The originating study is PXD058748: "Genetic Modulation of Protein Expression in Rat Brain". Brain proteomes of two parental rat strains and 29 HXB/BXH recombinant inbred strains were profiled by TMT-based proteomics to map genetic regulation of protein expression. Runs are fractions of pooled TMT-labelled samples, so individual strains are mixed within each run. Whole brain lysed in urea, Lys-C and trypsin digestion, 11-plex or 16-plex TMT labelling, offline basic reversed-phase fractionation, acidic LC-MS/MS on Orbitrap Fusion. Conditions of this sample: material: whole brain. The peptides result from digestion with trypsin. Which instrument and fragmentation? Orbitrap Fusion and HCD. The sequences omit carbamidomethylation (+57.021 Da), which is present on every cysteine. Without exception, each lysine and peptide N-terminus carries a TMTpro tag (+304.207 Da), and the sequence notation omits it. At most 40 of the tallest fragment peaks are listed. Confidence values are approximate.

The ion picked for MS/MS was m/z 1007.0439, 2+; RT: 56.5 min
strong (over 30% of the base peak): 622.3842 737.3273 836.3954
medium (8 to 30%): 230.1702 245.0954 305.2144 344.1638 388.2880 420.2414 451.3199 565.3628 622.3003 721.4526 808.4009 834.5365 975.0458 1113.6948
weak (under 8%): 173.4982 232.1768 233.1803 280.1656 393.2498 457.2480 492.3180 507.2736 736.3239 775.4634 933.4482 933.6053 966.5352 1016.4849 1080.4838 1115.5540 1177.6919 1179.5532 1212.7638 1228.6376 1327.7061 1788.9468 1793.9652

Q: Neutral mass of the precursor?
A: 2012.073 Da, the result of (m/z minus 1.00728) times 2.

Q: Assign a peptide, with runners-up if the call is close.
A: DSDDVPM(ox)VLVGNK
Confidence: 99%

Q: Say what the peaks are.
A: y(1) at 451.32; y(2) at 565.36; y(3) at 622.38; y(4) at 721.45; y(5) at 834.54; y(6) at 933.61; y(8) at 1177.69; b(1) at 420.24; b(2) at 507.27; b(3) at 622.30; b(4) at 737.33; b(5) at 836.40; b(6) at 933.45; b(7) at 1080.48; b(8) at 1179.55; y(8)-CH4SO at 1113.69; y(9)-CH4SO at 1212.76; b(7)-CH4SO at 1016.48; b(8)-CH4SO at 1115.55; b(9)-CH4SO at 1228.64; b(10)-CH4SO at 1327.71; a(5) at 808.40; precursor-CH4SO++ at 975.05; internal PM(ox) at 245.10; internal VPM(ox) at 344.16; internal PM(ox)VL at 457.25; whole tag at 305.21